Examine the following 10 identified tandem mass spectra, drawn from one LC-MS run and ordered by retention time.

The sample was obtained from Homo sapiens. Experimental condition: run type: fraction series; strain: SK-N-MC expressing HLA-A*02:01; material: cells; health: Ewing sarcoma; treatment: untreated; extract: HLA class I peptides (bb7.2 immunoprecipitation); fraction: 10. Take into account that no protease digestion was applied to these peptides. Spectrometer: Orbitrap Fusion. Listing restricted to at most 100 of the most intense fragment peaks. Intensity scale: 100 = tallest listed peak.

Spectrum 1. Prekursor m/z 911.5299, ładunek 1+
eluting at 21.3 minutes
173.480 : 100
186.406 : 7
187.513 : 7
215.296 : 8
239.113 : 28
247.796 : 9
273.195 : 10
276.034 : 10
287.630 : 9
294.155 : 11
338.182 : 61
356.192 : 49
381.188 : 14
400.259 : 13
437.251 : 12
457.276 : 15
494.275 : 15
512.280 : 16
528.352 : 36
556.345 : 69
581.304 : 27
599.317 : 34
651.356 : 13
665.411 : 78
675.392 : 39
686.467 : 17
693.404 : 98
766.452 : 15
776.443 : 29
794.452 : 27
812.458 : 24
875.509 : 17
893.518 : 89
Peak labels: 356.19 (y3) | 512.28 (y5) | 599.32 (y6) | 400.26 (b4) | 457.28 (b5) | 556.35 (b6) | 693.40 (b7) | 794.45 (b8) | 338.18 (y3-H2O) | 437.25 (y4-H2O) | 494.28 (y5-H2O) | 581.30 (y6-H2O) | 675.39 (b7-H2O) | 776.44 (b8-H2O) | 528.35 (a6) | 665.41 (a7) | 766.45 (a8) | 893.52 (precursor-H2O) | 239.11 (int. HT) | 294.16 (int. GVH) | 381.19 (int. SGVH)
Top hit: KAISGVHTV
Posterior probability: 99%
Not ruled out: -
Share of listed intensity explained: 77%
Bond coverage: 6 of 8
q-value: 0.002
Order not shown by the fragments: K1-I3

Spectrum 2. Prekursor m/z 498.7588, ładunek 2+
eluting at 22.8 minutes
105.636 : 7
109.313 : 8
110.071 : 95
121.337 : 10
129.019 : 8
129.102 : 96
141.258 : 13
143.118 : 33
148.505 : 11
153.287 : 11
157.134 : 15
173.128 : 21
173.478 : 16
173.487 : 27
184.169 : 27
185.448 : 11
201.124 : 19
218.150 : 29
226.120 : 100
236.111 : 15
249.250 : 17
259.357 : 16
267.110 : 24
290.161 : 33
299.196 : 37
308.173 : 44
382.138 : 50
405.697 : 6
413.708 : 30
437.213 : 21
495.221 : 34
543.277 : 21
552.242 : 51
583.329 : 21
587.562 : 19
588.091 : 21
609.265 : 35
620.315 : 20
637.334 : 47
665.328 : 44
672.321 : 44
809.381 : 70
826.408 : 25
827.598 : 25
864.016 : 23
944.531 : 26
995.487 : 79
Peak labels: 218.15 (y2) | 826.41 (y7) | 413.71 (y7 2+) | 308.17 (b3) | 437.21 (b4) | 552.24 (b5) | 665.33 (b6) | 201.12 (y2-NH3) | 543.28 (y5-NH3) | 672.32 (y6-NH3) | 809.38 (y7-NH3) | 290.16 (b3-H2O) | 143.12 (a2) | 637.33 (a6) | 382.14 (int. HED) | 495.22 (int. LHED) | 110.07 (H immonium)
Top hit: GLHEDLNKA
Posterior probability: 99%
Not ruled out: -
Share of listed intensity explained: 47%
Bond coverage: 6 of 8
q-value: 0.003
Order not shown by the fragments: G1-L2, K8-A9

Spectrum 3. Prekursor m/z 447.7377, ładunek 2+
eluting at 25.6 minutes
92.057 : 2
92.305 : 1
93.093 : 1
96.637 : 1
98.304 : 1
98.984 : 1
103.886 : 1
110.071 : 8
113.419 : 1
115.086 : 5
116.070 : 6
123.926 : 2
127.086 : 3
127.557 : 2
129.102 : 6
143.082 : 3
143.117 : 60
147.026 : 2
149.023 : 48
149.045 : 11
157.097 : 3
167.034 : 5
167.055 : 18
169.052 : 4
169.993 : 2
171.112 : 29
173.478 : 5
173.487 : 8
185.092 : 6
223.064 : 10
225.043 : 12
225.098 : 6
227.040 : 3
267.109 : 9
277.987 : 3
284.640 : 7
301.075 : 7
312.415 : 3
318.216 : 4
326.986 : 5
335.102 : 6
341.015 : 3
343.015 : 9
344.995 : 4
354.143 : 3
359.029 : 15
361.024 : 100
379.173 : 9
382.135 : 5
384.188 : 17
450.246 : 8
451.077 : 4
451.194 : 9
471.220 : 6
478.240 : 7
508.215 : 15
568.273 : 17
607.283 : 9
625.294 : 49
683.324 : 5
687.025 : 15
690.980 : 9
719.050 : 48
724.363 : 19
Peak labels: 384.19 (y3) | 471.22 (y4) | 568.27 (y5) | 284.64 (y5 2+) | 625.29 (y6) | 724.36 (y7) | 171.11 (b2) | 607.28 (y6-H2O) | 143.12 (a2) | 354.14 (int. SHE) | 379.17 (int. GPSH) | 451.19 (int. PSHE) | 110.07 (H immonium)
Top hit: AVVGPSHEV
Posterior probability: 99%
Not ruled out: -
Share of listed intensity explained: 35%
Bond coverage: 5 of 8
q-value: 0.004
Order not shown by the fragments: A1-V2, H7-V9

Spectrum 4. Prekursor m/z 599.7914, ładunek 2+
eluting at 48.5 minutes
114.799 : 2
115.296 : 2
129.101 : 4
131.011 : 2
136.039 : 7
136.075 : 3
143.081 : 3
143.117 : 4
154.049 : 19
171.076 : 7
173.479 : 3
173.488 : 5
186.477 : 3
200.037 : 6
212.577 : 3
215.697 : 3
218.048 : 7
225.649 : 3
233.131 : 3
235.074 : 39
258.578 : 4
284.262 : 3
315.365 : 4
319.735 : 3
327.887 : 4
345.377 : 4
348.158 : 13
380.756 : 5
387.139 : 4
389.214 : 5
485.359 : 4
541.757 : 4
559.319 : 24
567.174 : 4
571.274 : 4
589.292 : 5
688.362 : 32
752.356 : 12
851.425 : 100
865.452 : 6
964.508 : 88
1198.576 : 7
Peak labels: 389.21 (y3) | 559.32 (y5) | 688.36 (y6) | 851.43 (y7) | 964.51 (y8) | 235.07 (b2) | 348.16 (b3) | 171.08 (b2-CH4SO) | 1198.58 (precursor) | 136.08 (Y immonium)
Top hit: SM[Oxidation]IYEGIRDV
Posterior probability: 99%
Not ruled out: -
Share of listed intensity explained: 68%
Bond coverage: 5 of 9
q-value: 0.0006
Order not shown by the fragments: S1-M2, G6-I7, R8-V10

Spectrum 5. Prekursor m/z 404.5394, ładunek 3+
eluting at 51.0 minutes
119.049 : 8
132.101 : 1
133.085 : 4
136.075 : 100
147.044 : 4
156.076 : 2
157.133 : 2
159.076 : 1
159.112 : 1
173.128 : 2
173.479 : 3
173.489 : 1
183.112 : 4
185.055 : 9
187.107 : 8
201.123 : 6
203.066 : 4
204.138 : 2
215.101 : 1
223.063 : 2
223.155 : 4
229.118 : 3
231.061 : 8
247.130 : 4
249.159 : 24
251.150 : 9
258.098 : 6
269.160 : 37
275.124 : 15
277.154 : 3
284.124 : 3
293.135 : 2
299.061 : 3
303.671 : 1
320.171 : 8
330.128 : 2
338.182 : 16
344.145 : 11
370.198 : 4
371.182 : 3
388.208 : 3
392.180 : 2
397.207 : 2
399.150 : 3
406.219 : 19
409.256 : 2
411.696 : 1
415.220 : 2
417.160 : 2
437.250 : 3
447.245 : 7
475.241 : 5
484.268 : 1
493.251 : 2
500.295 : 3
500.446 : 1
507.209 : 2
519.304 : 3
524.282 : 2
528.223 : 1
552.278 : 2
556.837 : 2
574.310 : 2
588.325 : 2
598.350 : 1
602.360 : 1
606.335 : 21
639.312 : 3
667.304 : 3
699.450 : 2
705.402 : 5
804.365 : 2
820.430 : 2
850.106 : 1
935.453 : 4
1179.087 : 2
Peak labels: 132.10 (y1) | 269.16 (y2) | 406.22 (y3) | 519.30 (y4) | 606.34 (y5) | 303.67 (y5 2+) | 705.40 (y6) | 820.43 (y7) | 935.45 (y8) | 277.15 (b2) | 392.18 (b3) | 507.21 (b4) | 251.15 (y2-H2O) | 388.21 (y3-H2O) | 588.33 (y5-H2O) | 249.16 (a2) | 159.11 (int. VS-CO) | 173.13 (int. SL-CO) | 183.11 (int. SL-H2O) | 187.11 (int. VS) | 201.12 (int. SL) | 203.07 (int. DD-CO) | 215.10 (int. DV) | 229.12 (int. LD) | 231.06 (int. DD) | 247.13 (int. HH-CO) | 275.12 (int. HH) | 320.17 (int. SLH-H2O) | 330.13 (int. DDV) | 338.18 (int. SLH) | 344.15 (int. LDD) | 415.22 (int. DVSL) | 417.16 (int. DDVS) | 437.25 (int. VSLH) | 475.24 (int. SLHH) | 136.08 (Y immonium)
Top hit: YLDDVSLHHL
Posterior probability: 99%
Not ruled out: -
Share of listed intensity explained: 76%
Bond coverage: 8 of 9
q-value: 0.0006
Order not shown by the fragments: Y1-L2

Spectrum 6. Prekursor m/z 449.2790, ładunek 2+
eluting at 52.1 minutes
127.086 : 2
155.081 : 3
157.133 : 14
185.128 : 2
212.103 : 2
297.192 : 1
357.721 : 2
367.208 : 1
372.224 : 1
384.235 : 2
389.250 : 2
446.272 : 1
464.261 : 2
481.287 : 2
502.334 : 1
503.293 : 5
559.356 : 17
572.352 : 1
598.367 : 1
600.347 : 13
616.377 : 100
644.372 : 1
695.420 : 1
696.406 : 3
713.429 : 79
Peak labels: 389.25 (y3) | 502.33 (y4) | 559.36 (y5) | 616.38 (y6) | 713.43 (y7) | 185.13 (b2) | 372.22 (y3-NH3) | 598.37 (y6-H2O) | 695.42 (y7-H2O) | 696.41 (y7-NH3) | 157.13 (a2) | 127.09 (int. PG-CO) | 155.08 (int. PG) | 212.10 (int. PGG) | 384.24 (int. GGLR) | 481.29 (int. PGGLR)
Top hit: ALPGGLRTL
Posterior probability: 99%
Not ruled out: -
Share of listed intensity explained: 89%
Bond coverage: 5 of 8
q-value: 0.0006
Order not shown by the fragments: A1-L2, R7-L9

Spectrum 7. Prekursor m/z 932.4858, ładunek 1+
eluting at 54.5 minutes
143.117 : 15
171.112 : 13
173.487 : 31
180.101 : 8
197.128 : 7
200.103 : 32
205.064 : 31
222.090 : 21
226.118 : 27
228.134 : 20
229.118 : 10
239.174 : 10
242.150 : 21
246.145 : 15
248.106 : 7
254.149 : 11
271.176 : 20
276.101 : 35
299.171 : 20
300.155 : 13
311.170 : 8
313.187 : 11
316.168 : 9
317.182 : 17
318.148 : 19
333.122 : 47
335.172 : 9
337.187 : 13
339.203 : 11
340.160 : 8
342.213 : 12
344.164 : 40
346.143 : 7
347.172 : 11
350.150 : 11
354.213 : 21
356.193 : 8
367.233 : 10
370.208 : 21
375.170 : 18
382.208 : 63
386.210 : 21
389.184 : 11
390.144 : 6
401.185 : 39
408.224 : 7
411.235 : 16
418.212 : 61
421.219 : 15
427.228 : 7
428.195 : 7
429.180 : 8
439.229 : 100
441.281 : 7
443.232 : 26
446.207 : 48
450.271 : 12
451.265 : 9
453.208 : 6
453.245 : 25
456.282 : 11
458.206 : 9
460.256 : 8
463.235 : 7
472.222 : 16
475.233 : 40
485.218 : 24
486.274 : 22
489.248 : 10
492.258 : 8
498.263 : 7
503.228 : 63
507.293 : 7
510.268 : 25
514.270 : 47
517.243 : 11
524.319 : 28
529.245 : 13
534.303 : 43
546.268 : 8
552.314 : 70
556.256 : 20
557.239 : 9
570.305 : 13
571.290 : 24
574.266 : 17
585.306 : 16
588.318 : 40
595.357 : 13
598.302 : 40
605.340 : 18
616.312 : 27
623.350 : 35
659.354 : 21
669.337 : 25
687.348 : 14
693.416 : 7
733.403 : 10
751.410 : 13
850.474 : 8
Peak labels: 246.15 (y2) | 317.18 (y3) | 171.11 (b2) | 318.15 (b3) | 375.17 (b4) | 446.21 (b5) | 503.23 (b6) | 616.31 (b7) | 687.35 (b8) | 228.13 (y2-H2O) | 299.17 (y3-H2O) | 254.15 (b3-CH4SO) | 311.17 (b4-CH4SO) | 382.21 (b5-CH4SO) | 428.20 (b5-H2O) | 439.23 (b6-CH4SO) | 485.22 (b6-H2O) | 552.31 (b7-CH4SO) | 598.30 (b7-H2O) | 623.35 (b8-CH4SO) | 669.34 (b8-H2O) | 751.41 (b9-CH4SO) | 143.12 (a2) | 347.17 (a4) | 418.21 (a5) | 475.23 (a6) | 588.32 (a7) | 659.35 (a8)
Top hit: GLM[Oxidation]GAGIAQV
Posterior probability: 99%
Not ruled out: -
Share of listed intensity explained: 42%
Bond coverage: 7 of 9
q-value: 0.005
Order not shown by the fragments: G1-L2, Q9-V10

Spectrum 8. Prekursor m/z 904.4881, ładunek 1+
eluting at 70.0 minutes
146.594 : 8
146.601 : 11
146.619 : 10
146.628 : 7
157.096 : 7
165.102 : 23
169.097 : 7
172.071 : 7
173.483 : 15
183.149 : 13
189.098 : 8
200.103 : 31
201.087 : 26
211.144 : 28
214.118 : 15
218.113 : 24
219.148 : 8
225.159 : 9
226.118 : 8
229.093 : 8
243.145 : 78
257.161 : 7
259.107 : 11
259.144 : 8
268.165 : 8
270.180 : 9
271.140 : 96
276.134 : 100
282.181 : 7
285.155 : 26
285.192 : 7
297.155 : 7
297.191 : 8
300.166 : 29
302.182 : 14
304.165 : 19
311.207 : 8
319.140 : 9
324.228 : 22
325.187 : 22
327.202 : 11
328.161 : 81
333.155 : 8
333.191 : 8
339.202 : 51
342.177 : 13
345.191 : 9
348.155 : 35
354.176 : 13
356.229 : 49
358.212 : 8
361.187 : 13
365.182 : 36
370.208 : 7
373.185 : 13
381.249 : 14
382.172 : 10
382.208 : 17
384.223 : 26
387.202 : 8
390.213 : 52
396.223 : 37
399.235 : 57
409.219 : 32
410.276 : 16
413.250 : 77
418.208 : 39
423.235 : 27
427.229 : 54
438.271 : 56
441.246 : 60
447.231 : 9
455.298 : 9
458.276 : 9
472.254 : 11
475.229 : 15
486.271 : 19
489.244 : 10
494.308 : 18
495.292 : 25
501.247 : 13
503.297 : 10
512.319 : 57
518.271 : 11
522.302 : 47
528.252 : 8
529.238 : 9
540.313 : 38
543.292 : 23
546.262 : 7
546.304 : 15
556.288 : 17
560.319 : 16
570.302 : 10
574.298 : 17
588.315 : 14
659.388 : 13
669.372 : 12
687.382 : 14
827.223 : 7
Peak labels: 218.11 (y2) | 365.18 (y3) | 157.10 (b2) | 270.18 (b3) | 327.20 (b4) | 384.22 (b5) | 441.25 (b6) | 540.31 (b7) | 687.38 (b8) | 200.10 (y2-H2O) | 423.24 (b6-H2O) | 522.30 (b7-H2O) | 669.37 (b8-H2O) | 356.23 (a5) | 413.25 (a6) | 512.32 (a7) | 659.39 (a8)
Top hit: GVIGGGVFQA
Posterior probability: 90%
Not ruled out: -
Share of listed intensity explained: 25%
Bond coverage: 7 of 9
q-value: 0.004
Order not shown by the fragments: G1-V2, Q9-A10

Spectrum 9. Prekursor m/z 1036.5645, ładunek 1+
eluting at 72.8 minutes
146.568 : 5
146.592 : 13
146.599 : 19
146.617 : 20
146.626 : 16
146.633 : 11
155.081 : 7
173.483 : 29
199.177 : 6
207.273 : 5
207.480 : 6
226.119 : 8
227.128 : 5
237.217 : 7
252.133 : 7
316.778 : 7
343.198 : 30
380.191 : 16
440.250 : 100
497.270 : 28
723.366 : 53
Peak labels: 343.20 (y3) | 440.25 (y4) | 497.27 (y5) | 723.37 (y7) | 155.08 (int. GP) | 226.12 (int. PQ) | 252.13 (int. GPP) | 380.19 (int. GPPQ)
Top hit: SLIPEGPPQV
Posterior probability: 90%
Not ruled out: -
Share of listed intensity explained: 62%
Bond coverage: 4 of 9
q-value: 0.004
Order not shown by the fragments: S1-I3, P4-E5, P8-V10

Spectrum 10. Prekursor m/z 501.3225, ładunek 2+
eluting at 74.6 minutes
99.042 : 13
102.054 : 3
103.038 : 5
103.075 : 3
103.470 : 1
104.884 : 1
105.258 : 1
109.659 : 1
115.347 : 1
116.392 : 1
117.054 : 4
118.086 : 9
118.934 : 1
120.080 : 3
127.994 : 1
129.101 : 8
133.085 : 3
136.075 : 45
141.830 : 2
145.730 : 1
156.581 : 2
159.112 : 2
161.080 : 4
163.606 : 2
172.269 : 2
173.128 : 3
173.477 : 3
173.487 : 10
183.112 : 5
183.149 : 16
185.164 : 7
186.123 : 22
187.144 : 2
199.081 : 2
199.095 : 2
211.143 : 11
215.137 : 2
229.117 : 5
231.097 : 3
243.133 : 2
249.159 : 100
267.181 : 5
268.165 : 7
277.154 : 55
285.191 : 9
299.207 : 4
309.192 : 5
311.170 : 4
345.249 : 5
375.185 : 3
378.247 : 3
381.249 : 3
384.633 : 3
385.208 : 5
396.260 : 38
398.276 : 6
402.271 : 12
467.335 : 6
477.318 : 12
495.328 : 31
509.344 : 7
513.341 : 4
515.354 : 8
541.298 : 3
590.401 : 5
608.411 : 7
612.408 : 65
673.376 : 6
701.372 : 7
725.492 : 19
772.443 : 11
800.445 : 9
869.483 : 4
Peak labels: 118.09 (y1) | 345.25 (y3) | 402.27 (y4) | 515.35 (y5) | 612.41 (y6) | 725.49 (y7) | 277.15 (b2) | 249.16 (a2) | 183.15 (int. LP-CO) | 186.12 (int. GK) | 211.14 (int. LP) | 268.17 (int. PIG) | 285.19 (int. GKV) | 299.21 (int. IGK) | 381.25 (int. LPIG) | 396.26 (int. PIGK) | 398.28 (int. IGKV) | 495.33 (int. PIGKV) | 136.08 (Y immonium)
Top hit: YLLPIGKVV
Posterior probability: 99%
Not ruled out: -
Share of listed intensity explained: 68%
Bond coverage: 6 of 8
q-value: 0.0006
Order not shown by the fragments: Y1-L2, K7-V8